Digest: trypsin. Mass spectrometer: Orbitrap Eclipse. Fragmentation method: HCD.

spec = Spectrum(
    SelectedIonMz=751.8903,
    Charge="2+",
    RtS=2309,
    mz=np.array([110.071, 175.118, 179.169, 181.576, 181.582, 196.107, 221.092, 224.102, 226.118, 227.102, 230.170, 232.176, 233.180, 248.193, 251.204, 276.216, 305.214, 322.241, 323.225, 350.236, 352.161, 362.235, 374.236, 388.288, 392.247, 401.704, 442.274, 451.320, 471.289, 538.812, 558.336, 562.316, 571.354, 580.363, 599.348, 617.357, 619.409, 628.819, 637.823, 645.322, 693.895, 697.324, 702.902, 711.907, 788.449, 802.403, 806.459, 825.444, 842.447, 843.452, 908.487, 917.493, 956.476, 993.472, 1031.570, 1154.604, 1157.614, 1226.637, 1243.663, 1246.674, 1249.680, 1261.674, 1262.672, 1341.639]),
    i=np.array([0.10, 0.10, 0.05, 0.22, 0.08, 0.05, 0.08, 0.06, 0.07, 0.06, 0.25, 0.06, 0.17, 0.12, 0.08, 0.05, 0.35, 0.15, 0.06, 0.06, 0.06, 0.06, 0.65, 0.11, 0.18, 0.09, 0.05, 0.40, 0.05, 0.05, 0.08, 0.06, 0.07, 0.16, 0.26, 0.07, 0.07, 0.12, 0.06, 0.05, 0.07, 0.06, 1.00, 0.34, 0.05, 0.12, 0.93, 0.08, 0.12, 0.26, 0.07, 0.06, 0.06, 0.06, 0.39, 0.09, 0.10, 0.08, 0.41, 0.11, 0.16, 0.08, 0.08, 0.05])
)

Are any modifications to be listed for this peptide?
Yes, report a TMTpro tag on the N-terminus, phosphorylation on S1 and a TMTpro tag on K7.

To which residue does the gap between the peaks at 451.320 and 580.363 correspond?
The spacing of 129.043 matches glutamate (E), whose residue mass is 129.043.

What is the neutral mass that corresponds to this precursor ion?
By the relation M = (m/z − 1.00728) × 2, M is 1501.766 Da.

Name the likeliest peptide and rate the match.
[TMTpro]-S[Phospho]PQPEEK[TMTpro] (0.99)

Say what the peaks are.
y1 +K[TMTpro] 451.320, y2 +E 580.363, y4 +PE 806.459, y6 +PQ 1031.570, b3 +[TMTpro]-S[Phospho]PQ 697.324, y4-H2O 788.449, y5-NH3 917.493, b2-H3PO4 471.289, b3-H3PO4 599.348, b5-H3PO4 825.444, precursor-H3PO4 2+ 702.902, tag ion 305.214